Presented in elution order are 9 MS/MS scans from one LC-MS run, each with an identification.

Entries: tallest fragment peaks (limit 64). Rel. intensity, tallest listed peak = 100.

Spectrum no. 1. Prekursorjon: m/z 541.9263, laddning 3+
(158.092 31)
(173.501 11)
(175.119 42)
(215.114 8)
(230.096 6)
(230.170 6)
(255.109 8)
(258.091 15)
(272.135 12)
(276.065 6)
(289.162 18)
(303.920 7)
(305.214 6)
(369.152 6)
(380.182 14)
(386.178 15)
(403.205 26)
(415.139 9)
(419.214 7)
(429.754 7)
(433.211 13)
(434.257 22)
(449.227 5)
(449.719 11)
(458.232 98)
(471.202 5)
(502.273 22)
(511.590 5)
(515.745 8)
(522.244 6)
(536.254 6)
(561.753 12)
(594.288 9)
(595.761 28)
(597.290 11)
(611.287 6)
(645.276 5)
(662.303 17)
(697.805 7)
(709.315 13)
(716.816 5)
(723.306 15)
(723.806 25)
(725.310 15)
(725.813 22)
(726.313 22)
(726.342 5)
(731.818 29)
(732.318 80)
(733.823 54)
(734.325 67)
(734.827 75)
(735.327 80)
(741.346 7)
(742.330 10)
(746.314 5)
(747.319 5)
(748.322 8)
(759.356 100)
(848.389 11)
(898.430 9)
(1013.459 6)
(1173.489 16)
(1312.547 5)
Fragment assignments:
158.092 y(1)-NH3
175.119 y(1)
215.114 y(2)-NH3
230.096 PC(cam)-CO internal
258.091 PC(cam) internal
272.135 y(3)-NH3
276.065 C(cam)D internal
289.162 y(3)
305.214 intact tag
380.182 y(7)++
386.178 y(4)-NH3
403.205 y(4)
433.211 b(4)++
434.257 b(1)
449.719 y(8)-NH3++
458.232 y(8)++
471.202 PC(cam)VN internal
502.273 y(5)
515.745 y(9)++
536.254 parent-NH3+++
561.753 b(6)++
594.288 b(2)
595.761 y(10)++
611.287 b(7)++
645.276 y(6)-NH3
662.303 y(6)
709.315 b(3)
716.816 b(10)-NH3++
742.330 y(7)-NH3
759.356 y(7)
848.389 b(4)-NH3
898.430 y(8)-NH3
1013.459 y(9)-NH3
1173.489 y(10)-NH3
Likeliest peptide: (tmtpro)-EC(cam)DRPC(cam)VNGGR (very high)
Calculated mass: 1622.7578 Da
Precursor error: -0.4 ppm
Backbone bonds with an ion: 9 of 10
Order not shown by the fragments: none

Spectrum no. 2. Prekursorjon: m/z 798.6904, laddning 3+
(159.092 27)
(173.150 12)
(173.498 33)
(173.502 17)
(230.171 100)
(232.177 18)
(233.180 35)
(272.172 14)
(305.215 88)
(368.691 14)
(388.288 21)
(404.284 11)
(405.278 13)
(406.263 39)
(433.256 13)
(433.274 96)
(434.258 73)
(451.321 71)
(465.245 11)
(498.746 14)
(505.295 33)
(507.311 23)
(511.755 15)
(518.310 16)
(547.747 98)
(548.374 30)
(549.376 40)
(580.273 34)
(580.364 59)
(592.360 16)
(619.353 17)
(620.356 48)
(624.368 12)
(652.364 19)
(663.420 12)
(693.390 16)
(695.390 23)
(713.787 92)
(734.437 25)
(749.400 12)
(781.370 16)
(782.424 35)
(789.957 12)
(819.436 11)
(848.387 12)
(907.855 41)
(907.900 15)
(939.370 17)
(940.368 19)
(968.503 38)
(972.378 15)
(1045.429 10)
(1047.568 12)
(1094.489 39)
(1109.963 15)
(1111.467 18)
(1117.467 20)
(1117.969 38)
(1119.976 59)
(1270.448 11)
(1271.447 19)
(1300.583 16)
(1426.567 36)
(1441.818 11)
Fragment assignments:
159.092 Imm-W
305.215 intact tag
368.691 b(3)++
451.321 y(1)
465.245 b(1)
547.747 b(6)++
580.273 b(2)
580.364 y(2)
695.390 y(3)
713.787 b(9)++
782.424 y(4)
848.387 b(4)-NH3
907.855 b(12)++
907.900 y(12)++
968.503 y(5)
972.378 b(13)++
1094.489 b(6)
1300.583 y(8)
1426.567 b(9)
Likeliest peptide: (tmtpro)-C(cam)DRENDC(cam)GDWSDEK(tmtpro) (very high)
Calculated mass: 2393.0509 Da
Precursor error: -0.6 ppm
Backbone bonds with an ion: 9 of 13
Order not shown by the fragments: E4-D6, C7-D9

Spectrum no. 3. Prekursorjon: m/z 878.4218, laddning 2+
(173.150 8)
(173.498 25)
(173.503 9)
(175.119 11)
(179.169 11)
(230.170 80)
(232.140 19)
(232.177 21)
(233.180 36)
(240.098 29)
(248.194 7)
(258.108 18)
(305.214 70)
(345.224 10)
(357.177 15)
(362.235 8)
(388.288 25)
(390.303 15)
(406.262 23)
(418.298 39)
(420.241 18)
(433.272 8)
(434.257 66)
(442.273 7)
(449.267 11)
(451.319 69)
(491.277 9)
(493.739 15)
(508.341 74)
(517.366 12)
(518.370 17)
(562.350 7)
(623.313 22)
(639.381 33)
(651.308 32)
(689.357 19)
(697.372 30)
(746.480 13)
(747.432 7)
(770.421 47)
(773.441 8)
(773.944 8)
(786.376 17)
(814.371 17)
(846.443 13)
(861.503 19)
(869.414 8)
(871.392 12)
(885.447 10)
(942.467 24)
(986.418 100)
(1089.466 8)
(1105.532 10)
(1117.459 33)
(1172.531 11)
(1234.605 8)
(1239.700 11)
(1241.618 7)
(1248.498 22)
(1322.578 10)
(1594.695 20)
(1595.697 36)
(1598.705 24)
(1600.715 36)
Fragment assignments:
305.214 intact tag
406.262 a(1)
434.257 b(1)
451.319 y(1)
491.277 b(2)
508.341 y(2)
623.313 a(3)
639.381 y(3)
651.308 b(3)
770.421 y(4)
786.376 a(4)
814.371 b(4)
869.414 parent-H2O++
871.392 b(5)
885.447 y(5)
942.467 y(6)
986.418 b(6)
1089.466 a(7)
1105.532 y(7)
1117.459 b(7)
1248.498 b(8)
1322.578 y(9)
Likeliest peptide: (tmtpro)-EGC(cam)YGDMMGK(tmtpro) (very high)
Calculated mass: 1754.8287 Da
Precursor error: +0.2 ppm
Backbone bonds with an ion: 9 of 9
Order not shown by the fragments: none

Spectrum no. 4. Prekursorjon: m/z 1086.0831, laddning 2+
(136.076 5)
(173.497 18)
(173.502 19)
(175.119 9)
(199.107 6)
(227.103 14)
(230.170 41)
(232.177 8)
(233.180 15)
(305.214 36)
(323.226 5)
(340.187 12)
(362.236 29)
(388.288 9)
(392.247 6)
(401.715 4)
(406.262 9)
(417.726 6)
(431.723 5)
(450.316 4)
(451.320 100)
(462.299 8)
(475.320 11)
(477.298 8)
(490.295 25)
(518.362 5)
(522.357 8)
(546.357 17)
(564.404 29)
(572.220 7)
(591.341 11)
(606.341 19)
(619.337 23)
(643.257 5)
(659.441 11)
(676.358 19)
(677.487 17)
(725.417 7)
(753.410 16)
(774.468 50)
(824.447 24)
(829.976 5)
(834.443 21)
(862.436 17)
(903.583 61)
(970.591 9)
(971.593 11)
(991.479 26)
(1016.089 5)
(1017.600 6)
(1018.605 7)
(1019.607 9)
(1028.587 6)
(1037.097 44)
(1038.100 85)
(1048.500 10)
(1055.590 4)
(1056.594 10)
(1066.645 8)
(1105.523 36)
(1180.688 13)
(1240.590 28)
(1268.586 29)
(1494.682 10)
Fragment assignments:
136.076 Imm-Y
199.107 PE-CO internal
227.103 PE internal
305.214 intact tag
340.187 PEI internal
362.236 b(1)
451.320 y(1)
462.299 a(2)
490.295 b(2)
564.404 y(2)
591.341 a(3)
619.337 b(3)
676.358 b(4)
677.487 y(3)
834.443 a(5)
862.436 b(5)
903.583 y(5)
991.479 b(6)
1048.500 b(7)
1066.645 y(6)
1105.523 b(8)
1180.688 y(8)
1240.590 a(9)
1268.586 b(9)
1494.682 b(11)
Likeliest peptide: (tmtpro)-GQEGWEGGYPEIIK(tmtpro) (very high)
Calculated mass: 2170.1556 Da
Precursor error: -1.8 ppm
Backbone bonds with an ion: 12 of 13
Order not shown by the fragments: P10-E11

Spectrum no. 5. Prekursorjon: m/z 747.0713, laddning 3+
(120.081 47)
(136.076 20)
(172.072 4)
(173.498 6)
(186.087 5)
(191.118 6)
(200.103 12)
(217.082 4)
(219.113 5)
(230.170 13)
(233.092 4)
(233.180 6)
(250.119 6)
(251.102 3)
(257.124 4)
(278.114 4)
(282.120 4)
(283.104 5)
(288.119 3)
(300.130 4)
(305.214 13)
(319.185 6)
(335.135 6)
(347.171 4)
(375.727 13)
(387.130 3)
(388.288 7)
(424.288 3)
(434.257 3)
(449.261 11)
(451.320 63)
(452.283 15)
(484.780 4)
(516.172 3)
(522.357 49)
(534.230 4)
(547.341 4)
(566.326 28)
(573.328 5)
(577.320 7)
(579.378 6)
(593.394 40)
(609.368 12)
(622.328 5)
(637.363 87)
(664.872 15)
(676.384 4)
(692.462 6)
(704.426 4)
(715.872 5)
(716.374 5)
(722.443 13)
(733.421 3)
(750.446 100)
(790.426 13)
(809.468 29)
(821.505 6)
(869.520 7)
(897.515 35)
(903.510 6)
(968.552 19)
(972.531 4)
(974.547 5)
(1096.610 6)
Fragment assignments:
120.081 Imm-F
136.076 Imm-Y
172.072 GN internal
186.087 NA internal
191.118 FA-CO internal
200.103 AQ internal
217.082 SE internal
219.113 FA internal
233.092 YS-H2O internal
250.119 NY-CO internal
251.102 YS internal
257.124 AQG internal
278.114 NY internal
288.119 SEA internal
300.130 QGN internal
305.214 intact tag
335.135 GNY internal
347.171 FAQ internal
424.288 a(1)
451.320 y(1)
452.283 b(1)
522.357 y(2)
566.326 b(2)
593.394 y(3)
609.368 a(3)
637.363 b(3)
704.426 y(4)-H2O
722.443 y(4)
733.421 b(4)-NH3
750.446 b(4)
809.468 y(5)
869.520 a(5)
897.515 b(5)
968.552 b(6)
972.531 y(6)
1096.610 b(7)
Likeliest peptide: (tmtpro)-FNALFAQGNYSEAAK(tmtpro) (very high)
Calculated mass: 2238.1930 Da
Precursor error: -0.4 ppm
Backbone bonds with an ion: 13 of 14
Order not shown by the fragments: G8-N9

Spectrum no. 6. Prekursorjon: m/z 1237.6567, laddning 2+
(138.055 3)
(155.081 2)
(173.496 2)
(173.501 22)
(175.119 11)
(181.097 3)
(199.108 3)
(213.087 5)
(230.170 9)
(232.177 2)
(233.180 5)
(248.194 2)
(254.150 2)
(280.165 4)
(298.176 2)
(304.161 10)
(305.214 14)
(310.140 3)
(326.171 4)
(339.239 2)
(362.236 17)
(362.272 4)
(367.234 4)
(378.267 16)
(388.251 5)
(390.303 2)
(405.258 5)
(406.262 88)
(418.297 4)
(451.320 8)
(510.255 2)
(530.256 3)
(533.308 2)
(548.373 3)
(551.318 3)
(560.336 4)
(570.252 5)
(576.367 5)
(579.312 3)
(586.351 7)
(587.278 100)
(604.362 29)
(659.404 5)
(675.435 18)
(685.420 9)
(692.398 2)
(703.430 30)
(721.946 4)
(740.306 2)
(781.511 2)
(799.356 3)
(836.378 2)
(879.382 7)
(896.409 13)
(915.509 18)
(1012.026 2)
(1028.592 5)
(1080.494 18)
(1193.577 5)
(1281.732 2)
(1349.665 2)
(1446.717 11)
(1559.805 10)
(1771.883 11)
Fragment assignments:
155.081 PG internal
175.119 y(1)
181.097 PT-H2O internal
199.108 PT internal
213.087 PD internal
254.150 PGV internal
280.165 PTV-H2O internal
298.176 PTV internal
304.161 y(2)
305.214 intact tag
310.140 PPD internal
326.171 PDL internal
367.234 LPGV internal
378.267 a(1)
406.262 b(1)
510.255 PTVPD internal
530.256 y(4)
551.318 PGVLPS internal
570.252 y(5)-NH3
576.367 a(3)
579.312 PDLPGV internal
586.351 b(3)-H2O
587.278 y(5)
604.362 b(3)
675.435 a(4)
685.420 b(4)-H2O
703.430 b(4)
799.356 y(7)
879.382 y(8)-NH3
896.409 y(8)
915.509 b(6)
1028.592 b(7)
1080.494 y(10)
1193.577 y(11)
1281.732 b(10)
1349.665 y(13)
1446.717 y(14)
1559.805 y(15)
1771.883 y(17)
Likeliest peptide: (tmtpro)-TPTVPDLPGVLPSPPDGPEER (very high)
Calculated mass: 2473.3025 Da
Precursor error: -1.5 ppm
Backbone bonds with an ion: 14 of 20
Order not shown by the fragments: P2-T3, P5-D6, G9-V10, P12-S13, P15-D16, P18-E19

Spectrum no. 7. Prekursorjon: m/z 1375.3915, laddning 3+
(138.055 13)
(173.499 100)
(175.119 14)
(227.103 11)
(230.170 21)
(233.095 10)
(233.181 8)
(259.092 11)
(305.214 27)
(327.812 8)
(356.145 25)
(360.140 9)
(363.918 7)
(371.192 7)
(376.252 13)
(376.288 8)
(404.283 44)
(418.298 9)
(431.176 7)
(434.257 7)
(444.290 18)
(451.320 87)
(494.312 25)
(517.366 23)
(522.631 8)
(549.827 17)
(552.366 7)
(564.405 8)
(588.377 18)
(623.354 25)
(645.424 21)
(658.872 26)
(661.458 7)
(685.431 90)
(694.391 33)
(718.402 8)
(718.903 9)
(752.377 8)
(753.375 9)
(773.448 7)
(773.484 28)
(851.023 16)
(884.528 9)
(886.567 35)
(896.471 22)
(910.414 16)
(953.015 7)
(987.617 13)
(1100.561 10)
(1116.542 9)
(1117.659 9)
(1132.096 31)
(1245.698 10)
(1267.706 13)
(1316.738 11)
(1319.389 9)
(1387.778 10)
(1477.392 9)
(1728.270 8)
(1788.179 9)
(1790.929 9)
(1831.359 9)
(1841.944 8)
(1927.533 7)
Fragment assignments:
305.214 intact tag
356.145 PEE internal
360.140 TEE internal
371.192 AALD internal
376.288 a(1)
404.283 b(1)
431.176 TEEA internal
434.257 y(5)-NH3++
451.320 y(1)
517.366 b(2)
588.377 y(2)
645.424 b(3)
685.431 y(3)
718.402 y(11)++
718.903 y(11)++ isotope
773.484 b(4)
884.528 y(5)
886.567 b(5)
987.617 b(6)
1245.698 b(8)
1267.706 y(9)
1316.738 b(9)
1387.778 b(10)
1790.929 y(14)
Likeliest peptide: (tmtpro)-VLQQLTEEAALDEASGFNIPEEPAPASQAQPHK(tmtpro) (very high)
Calculated mass: 4123.1359 Da
Precursor error: +4.1 ppm
Backbone bonds with an ion: 16 of 32
Order not shown by the fragments: L11-I19, P20-E22, P23-A24, P25-Q28, A29-Q30

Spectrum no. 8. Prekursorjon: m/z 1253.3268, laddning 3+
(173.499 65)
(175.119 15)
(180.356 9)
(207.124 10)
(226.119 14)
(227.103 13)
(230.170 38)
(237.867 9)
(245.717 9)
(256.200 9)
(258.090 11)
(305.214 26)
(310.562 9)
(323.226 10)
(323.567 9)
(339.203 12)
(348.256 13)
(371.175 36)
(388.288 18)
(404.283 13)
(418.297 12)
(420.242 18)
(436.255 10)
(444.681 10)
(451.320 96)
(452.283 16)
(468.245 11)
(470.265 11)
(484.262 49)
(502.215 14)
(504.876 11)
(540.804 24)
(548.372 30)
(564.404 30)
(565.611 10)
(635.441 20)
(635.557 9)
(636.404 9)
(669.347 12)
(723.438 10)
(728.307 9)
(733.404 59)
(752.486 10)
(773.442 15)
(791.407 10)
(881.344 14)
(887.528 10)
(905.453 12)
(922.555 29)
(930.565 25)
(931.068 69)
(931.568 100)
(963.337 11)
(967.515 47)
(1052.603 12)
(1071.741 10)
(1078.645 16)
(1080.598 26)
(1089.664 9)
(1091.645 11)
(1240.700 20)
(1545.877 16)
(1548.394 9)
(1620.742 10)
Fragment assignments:
305.214 intact tag
339.203 PQI internal
371.175 IPC(cam) internal
420.242 b(1)
451.320 y(1)
468.245 LEPQ internal
484.262 b(6)++
502.215 PC(cam)LM internal
540.804 b(7)++
564.404 y(2)
635.441 y(3)
669.347 b(9)++
728.307 PC(cam)LMPE internal
733.404 b(4)
773.442 y(12)++
791.407 b(11)++
922.555 y(6)
967.515 b(6)
1052.603 a(7)
1078.645 y(8)
1080.598 b(7)
1545.877 y(12)
Likeliest peptide: (tmtpro)-DIAEPHIPC(cam)LMPEYLEPQIEGVSEAALK(tmtpro) (high)
Calculated mass: 3756.9604 Da
Precursor error: -0.5 ppm
Backbone bonds with an ion: 12 of 27
Order not shown by the fragments: I2-E4, P5-H6, P8-C9, L10-M11, P12-E16, P17-E20, G21-V22, S23-A25

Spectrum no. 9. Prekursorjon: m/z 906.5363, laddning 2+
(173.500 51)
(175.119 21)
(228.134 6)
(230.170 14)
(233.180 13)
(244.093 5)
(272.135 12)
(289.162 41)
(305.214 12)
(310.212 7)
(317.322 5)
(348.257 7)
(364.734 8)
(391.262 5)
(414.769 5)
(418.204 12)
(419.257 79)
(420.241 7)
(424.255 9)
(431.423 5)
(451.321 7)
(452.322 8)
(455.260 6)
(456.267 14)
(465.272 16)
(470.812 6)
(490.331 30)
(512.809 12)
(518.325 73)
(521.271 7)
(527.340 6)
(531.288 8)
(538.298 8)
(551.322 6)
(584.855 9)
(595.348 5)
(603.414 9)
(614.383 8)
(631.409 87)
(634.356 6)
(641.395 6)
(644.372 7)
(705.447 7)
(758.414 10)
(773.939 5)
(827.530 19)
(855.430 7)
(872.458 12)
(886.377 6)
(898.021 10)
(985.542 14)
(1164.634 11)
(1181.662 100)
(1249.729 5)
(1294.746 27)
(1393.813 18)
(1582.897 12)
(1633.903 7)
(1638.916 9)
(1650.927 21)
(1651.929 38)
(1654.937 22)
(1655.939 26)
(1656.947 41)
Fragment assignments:
175.119 y(1)
228.134 LN internal
244.093 EN internal
272.135 y(2)-NH3
289.162 y(2)
305.214 intact tag
310.212 VLP internal
391.262 a(1)
418.204 y(3)
419.257 b(1)
424.255 PVLN internal
455.260 LNNL internal
490.331 a(2)
518.325 b(2)
531.288 y(4)
538.298 PVLNN internal
603.414 a(3)
614.383 b(3)-NH3
631.409 b(3)
644.372 y(5)
758.414 y(6)
827.530 b(5)
855.430 y(7)-NH3
872.458 y(7)
898.021 parent-NH3++
985.542 y(8)
1164.634 y(10)-NH3
1181.662 y(10)
1294.746 y(11)
1393.813 y(12)
Likeliest peptide: (tmtpro)-NVLPVLNNLLENR (very high)
Calculated mass: 1811.0590 Da
Precursor error: -0.5 ppm
Backbone bonds with an ion: 11 of 12
Order not shown by the fragments: P4-V5

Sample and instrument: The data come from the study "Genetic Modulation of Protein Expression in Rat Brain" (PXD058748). The sample was obtained from Rattus norvegicus. Sample details: material: whole brain. Proteolytic enzyme: trypsin. Instrument = Orbitrap Fusion; fragmentation = HCD.